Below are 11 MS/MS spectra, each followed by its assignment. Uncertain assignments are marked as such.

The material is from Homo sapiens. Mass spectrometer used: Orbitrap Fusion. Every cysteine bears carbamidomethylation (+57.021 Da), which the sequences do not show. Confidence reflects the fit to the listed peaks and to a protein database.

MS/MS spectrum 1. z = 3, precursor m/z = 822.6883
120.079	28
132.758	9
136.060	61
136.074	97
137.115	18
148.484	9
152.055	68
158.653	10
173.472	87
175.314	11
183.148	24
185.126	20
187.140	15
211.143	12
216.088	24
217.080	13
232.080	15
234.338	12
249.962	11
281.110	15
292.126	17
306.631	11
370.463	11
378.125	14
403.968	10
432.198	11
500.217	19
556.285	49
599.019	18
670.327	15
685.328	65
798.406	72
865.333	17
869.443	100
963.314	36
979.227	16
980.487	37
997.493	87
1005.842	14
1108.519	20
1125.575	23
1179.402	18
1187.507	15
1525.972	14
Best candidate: no reliable match

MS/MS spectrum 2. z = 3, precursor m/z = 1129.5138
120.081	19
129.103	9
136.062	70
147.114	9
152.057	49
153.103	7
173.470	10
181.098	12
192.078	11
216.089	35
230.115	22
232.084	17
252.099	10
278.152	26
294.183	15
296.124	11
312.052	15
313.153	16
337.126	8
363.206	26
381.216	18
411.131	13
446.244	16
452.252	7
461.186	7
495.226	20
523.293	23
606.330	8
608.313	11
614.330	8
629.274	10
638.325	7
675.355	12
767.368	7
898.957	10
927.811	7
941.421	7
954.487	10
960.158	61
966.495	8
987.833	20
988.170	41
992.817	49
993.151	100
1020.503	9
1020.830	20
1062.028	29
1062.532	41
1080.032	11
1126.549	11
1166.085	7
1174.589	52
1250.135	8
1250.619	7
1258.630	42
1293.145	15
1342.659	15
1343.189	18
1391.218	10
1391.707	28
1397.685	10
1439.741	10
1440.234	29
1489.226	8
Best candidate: TQT(+79.97)PPVS(+79.97)PAPQPTEERLPSSPVYEDAASFK
P(correct): 95%
Elemental formula: C143H222N36O55P2; Matched intensity: 55%
Fragment matches:
120.081	19	immonium F
129.103	9	y1-H2O+
136.062	70	?
147.114	9	y1+
152.057	49	?
153.103	7	?
173.470	10	?
181.098	12	?
192.078	11	?
216.089	35	?
230.115	22	b2+
232.084	17	?
252.099	10	?
278.152	26	?
294.183	15	y2+
296.124	11	?
312.052	15	?
313.153	16	b3-H3PO4+
337.126	8	?
363.206	26	y3-H2O+
381.216	18	y3+
411.131	13	b3+
446.244	16	?
452.252	7	y4+
461.186	7	int PPVS(+79.97)
495.226	20	?
523.293	23	y5+
606.330	8	b6-H3PO4+
608.313	11	?
614.330	8	?
629.274	10	int PPVS(+79.97)PA
638.325	7	y6+
675.355	12	?
767.368	7	y7+
898.957	10	?
927.811	7	?
941.421	7	b9-H3PO4+
954.487	10	?
960.158	61	?
966.495	8	?
987.833	20	?
988.170	41	?
992.817	49	y27+++
993.151	100	y27+++ M+1
1020.503	9	?
1020.830	20	?
1062.028	29	y19++
1062.532	41	y19++ M+1
1080.032	11	?
1126.549	11	y10+
1166.085	7	y21-NH3++
1174.589	52	y21++
1250.135	8	y23-NH3++
1250.619	7	y23-NH3++ M+1
1258.630	42	y23++
1293.145	15	y24-H3PO4++
1342.659	15	y25-H3PO4++
1343.189	18	?
1391.218	10	y26-H3PO4++
1391.707	28	y26-H3PO4++ M+1
1397.685	10	y13+
1439.741	10	y27-H3PO4++
1440.234	29	y27-H3PO4++ M+1
1489.226	8	?

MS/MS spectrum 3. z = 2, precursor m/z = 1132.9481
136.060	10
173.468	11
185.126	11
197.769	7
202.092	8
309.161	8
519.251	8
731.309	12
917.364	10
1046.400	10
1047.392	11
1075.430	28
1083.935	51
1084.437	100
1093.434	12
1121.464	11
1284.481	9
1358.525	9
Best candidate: no confident match

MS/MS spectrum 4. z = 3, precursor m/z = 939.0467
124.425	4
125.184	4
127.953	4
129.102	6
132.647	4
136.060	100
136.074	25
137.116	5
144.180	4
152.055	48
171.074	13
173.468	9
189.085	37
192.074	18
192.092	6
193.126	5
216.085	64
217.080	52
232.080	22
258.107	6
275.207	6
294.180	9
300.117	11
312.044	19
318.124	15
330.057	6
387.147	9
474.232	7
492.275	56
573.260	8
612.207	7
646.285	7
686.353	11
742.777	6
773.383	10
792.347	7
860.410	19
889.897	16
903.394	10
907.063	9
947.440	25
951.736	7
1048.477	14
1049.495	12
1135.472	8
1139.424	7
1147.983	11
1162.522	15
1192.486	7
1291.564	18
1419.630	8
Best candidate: SETSTS(+79.97)DNTETYQENTSSSGHPTFK
P(correct): 40%
Alternative assignments: SETS(+79.97)TSDNTETYQENTSSSGHPTFK 20%; SETSTSDNT(+79.97)ETYQENTSSSGHPTFK 15%; SETSTSDNTET(+79.97)YQENTSSSGHPTFK 15%; none of these 10%
The doubt is over which residue is modified.
Fragment matches, taking the likeliest candidate:
124.425	4	?
125.184	4	?
127.953	4	?
129.102	6	y1-H2O+
132.647	4	?
136.060	100	?
136.074	25	immonium Y
137.116	5	?
144.180	4	?
152.055	48	?
171.074	13	?
173.468	9	?
189.085	37	a2+
192.074	18	?
192.092	6	?
193.126	5	?
216.085	64	?
217.080	52	b2+
232.080	22	?
258.107	6	int QE
275.207	6	?
294.180	9	y2+
300.117	11	b3-H2O+
312.044	19	?
318.124	15	b3+
330.057	6	?
387.147	9	b4-H2O+
474.232	7	y9++
492.275	56	y4+
573.260	8	y11-NH3++
612.207	7	?
646.285	7	y12++
686.353	11	y6+
742.777	6	?
773.383	10	y7+
792.347	7	?
860.410	19	y8+
889.897	16	?
903.394	10	?
907.063	9	?
947.440	25	y9+
951.736	7	?
1048.477	14	y10+
1049.495	12	y10+ M+1
1135.472	8	?
1139.424	7	?
1147.983	11	?
1162.522	15	y11+
1192.486	7	?
1291.564	18	y12+
1419.630	8	y13+

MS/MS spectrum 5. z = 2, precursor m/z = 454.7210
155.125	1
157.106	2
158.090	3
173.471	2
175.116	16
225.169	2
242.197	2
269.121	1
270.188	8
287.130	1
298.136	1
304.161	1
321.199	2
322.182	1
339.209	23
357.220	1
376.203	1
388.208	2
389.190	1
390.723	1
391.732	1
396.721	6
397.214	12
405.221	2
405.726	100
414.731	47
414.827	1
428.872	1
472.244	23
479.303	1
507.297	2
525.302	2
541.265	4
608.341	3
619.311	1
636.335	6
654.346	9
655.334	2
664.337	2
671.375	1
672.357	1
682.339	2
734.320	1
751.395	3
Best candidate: RLS(+79.97)PAER
P(correct): 99%
Elemental formula: C34H62N13O14P; Matched intensity: 66%
Fragment matches:
155.125	1	?
157.106	2	y1-H2O+
158.090	3	y1-NH3+
173.471	2	?
175.116	16	y1+
225.169	2	?
242.197	2	a2+
269.121	1	?
270.188	8	b2+
287.130	1	y2-NH3+
298.136	1	int PAE
304.161	1	y2+
321.199	2	?
322.182	1	?
339.209	23	b3-H3PO4+
357.220	1	?
376.203	1	?
388.208	2	?
389.190	1	?
390.723	1	?
391.732	1	?
396.721	6	?
397.214	12	?
405.221	2	?
405.726	100	parent-H3PO4++
414.731	47	?
414.827	1	?
428.872	1	?
472.244	23	y4+
479.303	1	?
507.297	2	b5-H3PO4+
525.302	2	?
541.265	4	y5-H3PO4+
608.341	3	?
619.311	1	?
636.335	6	b6-H3PO4+
654.346	9	y6-H3PO4+
655.334	2	?
664.337	2	?
671.375	1	?
672.357	1	?
682.339	2	?
734.320	1	b6+
751.395	3	?

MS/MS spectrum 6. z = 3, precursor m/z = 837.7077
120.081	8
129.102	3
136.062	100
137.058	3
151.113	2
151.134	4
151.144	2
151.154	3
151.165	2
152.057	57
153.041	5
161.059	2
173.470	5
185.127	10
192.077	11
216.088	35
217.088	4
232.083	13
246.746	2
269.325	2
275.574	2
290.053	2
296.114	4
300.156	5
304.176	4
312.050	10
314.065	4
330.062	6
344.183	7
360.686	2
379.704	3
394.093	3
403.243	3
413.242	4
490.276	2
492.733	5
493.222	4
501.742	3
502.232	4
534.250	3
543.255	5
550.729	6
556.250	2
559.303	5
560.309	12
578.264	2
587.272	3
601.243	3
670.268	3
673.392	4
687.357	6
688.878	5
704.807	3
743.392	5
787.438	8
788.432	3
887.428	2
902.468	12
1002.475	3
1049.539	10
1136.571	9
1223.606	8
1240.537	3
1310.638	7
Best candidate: HR(+10.01)VSS(+79.97)QAEDTSSSFDNLFIDR(+10.01)
P(correct): 85%
Alternative assignments: HR(+10.01)VS(+79.97)SQAEDTSSSFDNLFIDR(+10.01) 10%
The doubt is over which residue is modified.
Elemental formula: C89[13C]12H156N23[15N]8O41P; Matched intensity: 31%
Fragment matches, taking the likeliest candidate:
120.081	8	immonium F
129.102	3	?
136.062	100	?
137.058	3	?
151.113	2	?
151.134	4	?
151.144	2	?
151.154	3	?
151.165	2	?
152.057	57	?
153.041	5	?
161.059	2	?
173.470	5	?
185.127	10	y1+
192.077	11	?
216.088	35	?
217.088	4	?
232.083	13	?
246.746	2	?
269.325	2	?
275.574	2	?
290.053	2	?
296.114	4	?
300.156	5	y2+
304.176	4	b2+
312.050	10	?
314.065	4	?
330.062	6	?
344.183	7	b6-H3PO4++
360.686	2	?
379.704	3	b7-H3PO4++
394.093	3	?
403.243	3	b3+
413.242	4	y3+
490.276	2	b4+
492.733	5	?
493.222	4	b8++
501.742	3	b9-H3PO4++
502.232	4	?
534.250	3	?
543.255	5	?
550.729	6	b9++
556.250	2	?
559.303	5	b5-H3PO4+
560.309	12	y4+
578.264	2	?
587.272	3	?
601.243	3	b10++
670.268	3	?
673.392	4	y5+
687.357	6	b6-H3PO4+
688.878	5	?
704.807	3	?
743.392	5	?
787.438	8	y6+
788.432	3	y6+ M+1
887.428	2	b8-H3PO4+
902.468	12	y7+
1002.475	3	b9-H3PO4+
1049.539	10	y8+
1136.571	9	y9+
1223.606	8	y10+
1240.537	3	?
1310.638	7	y11+

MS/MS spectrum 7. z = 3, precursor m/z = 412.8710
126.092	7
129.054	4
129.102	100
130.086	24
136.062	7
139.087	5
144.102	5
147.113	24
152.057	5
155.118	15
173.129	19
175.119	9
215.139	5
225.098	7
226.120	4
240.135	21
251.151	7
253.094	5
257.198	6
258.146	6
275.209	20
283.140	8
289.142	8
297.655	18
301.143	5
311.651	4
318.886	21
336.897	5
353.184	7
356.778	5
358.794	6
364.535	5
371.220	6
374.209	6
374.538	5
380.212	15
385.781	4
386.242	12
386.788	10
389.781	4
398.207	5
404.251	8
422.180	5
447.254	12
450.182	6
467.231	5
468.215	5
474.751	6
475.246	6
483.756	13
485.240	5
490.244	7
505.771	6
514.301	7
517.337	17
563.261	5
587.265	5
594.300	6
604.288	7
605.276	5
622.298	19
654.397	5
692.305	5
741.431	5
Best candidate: S(+79.97)LTNSHLEKK
P(correct): 80%
Alternative assignments: SLT(+79.97)NSHLEKK 20%
The doubt is over which residue is modified.
Fragment matches, taking the likeliest candidate:
126.092	7	?
129.054	4	?
129.102	100	y1-H2O+
130.086	24	y1-NH3+
136.062	7	?
139.087	5	?
144.102	5	?
147.113	24	y1+
152.057	5	?
155.118	15	?
173.129	19	?
175.119	9	?
215.139	5	?
225.098	7	?
226.120	4	?
240.135	21	?
251.151	7	?
253.094	5	a2+
257.198	6	y2-H2O+
258.146	6	?
275.209	20	y2+
283.140	8	?
289.142	8	?
297.655	18	?
301.143	5	?
311.651	4	b6-H3PO4++
318.886	21	?
336.897	5	?
353.184	7	?
356.778	5	?
358.794	6	?
364.535	5	?
371.220	6	y6++
374.209	6	?
374.538	5	?
380.212	15	parent-H3PO4+++
385.781	4	?
386.242	12	y3-H2O+
386.788	10	?
389.781	4	?
398.207	5	b4-H3PO4+
404.251	8	y3+
422.180	5	?
447.254	12	?
450.182	6	?
467.231	5	int SHLE
468.215	5	?
474.751	6	?
475.246	6	?
483.756	13	?
485.240	5	b5-H3PO4+
490.244	7	?
505.771	6	?
514.301	7	?
517.337	17	y4+
563.261	5	?
587.265	5	?
594.300	6	?
604.288	7	?
605.276	5	?
622.298	19	b6-H3PO4+
654.397	5	y5+
692.305	5	?
741.431	5	y6+

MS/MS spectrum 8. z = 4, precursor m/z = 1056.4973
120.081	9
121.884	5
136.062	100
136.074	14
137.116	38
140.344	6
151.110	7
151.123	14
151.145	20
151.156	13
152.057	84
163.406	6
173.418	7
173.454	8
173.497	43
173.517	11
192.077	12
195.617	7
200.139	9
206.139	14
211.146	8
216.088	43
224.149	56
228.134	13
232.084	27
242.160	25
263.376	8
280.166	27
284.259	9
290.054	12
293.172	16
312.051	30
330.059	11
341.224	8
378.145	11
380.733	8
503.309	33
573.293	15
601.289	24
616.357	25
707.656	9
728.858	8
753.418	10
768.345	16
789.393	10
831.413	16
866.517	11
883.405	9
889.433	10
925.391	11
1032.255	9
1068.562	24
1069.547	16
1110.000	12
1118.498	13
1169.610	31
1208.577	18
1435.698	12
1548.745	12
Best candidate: unknown

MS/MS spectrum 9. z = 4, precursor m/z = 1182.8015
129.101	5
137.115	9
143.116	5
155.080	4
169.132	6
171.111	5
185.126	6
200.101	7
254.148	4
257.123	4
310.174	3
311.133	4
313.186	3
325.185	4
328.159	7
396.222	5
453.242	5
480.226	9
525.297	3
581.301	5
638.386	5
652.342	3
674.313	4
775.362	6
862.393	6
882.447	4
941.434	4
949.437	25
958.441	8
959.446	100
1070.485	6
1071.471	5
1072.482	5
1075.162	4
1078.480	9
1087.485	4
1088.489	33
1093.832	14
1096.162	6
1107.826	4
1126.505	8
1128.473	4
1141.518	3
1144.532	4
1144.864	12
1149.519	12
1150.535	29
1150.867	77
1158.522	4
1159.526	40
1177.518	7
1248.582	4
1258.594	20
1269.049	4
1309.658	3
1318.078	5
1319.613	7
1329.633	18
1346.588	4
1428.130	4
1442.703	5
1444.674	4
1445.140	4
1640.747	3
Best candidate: no reliable match

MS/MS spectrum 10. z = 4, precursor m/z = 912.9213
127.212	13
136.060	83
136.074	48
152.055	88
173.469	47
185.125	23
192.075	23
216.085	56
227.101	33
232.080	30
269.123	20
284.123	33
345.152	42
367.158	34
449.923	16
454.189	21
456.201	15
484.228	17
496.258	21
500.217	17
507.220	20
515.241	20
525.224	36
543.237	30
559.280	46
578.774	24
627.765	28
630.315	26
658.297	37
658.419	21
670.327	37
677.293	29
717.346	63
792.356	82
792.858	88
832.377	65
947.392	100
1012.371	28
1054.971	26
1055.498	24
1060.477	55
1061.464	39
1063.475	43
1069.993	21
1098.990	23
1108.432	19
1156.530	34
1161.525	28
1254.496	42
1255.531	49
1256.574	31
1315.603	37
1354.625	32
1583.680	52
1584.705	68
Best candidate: unknown

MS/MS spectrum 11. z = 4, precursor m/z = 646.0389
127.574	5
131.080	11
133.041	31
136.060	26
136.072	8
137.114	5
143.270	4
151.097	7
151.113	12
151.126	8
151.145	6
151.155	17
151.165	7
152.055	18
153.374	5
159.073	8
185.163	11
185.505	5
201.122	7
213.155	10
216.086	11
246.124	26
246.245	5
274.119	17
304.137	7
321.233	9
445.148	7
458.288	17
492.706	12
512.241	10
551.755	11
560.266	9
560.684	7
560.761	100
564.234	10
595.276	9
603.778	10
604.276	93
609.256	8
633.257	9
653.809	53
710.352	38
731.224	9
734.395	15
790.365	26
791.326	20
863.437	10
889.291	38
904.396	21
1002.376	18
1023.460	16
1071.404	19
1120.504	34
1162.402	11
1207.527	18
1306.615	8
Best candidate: SAS(+79.97)PHDVDLCLVSPCEFEHR(+10.01)K(+8.01)
P(correct): 90%
Alternative assignments: S(+79.97)ASPHDVDLCLVSPCEFEHR(+10.01)K(+8.01) 5%
The doubt is over which residue is modified.
Elemental formula: C93[13C]12H164N25[15N]6O38PS2; Matched intensity: 75%
Fragment matches, taking the likeliest candidate:
127.574	5	?
131.080	11	a2+
133.041	31	immonium C(cam)
136.060	26	?
136.072	8	?
137.114	5	y1-H2O+
143.270	4	?
151.097	7	?
151.113	12	?
151.126	8	?
151.145	6	?
151.155	17	?
151.165	7	?
152.055	18	?
153.374	5	?
159.073	8	b2+
185.163	11	int LV-CO
185.505	5	?
201.122	7	?
213.155	10	int LV
216.086	11	?
246.124	26	int LC-CO
246.245	5	?
274.119	17	int LC
304.137	7	?
321.233	9	y2+
445.148	7	b8++
458.288	17	y3+
492.706	12	?
512.241	10	y7++
551.755	11	y8-H2O++
560.266	9	?
560.684	7	?
560.761	100	y8++
564.234	10	int PHDVD
595.276	9	y9-H2O++
603.778	10	?
604.276	93	y9++
609.256	8	?
633.257	9	?
653.809	53	y10++
710.352	38	y11++
731.224	9	?
734.395	15	y5+
790.365	26	y12++
791.326	20	b8-H3PO4+
863.437	10	y6+
889.291	38	b8+
904.396	21	b9-H3PO4+
1002.376	18	b9+
1023.460	16	y7+
1071.404	19	?
1120.504	34	y8+
1162.402	11	b10+
1207.527	18	y9+
1306.615	8	y10+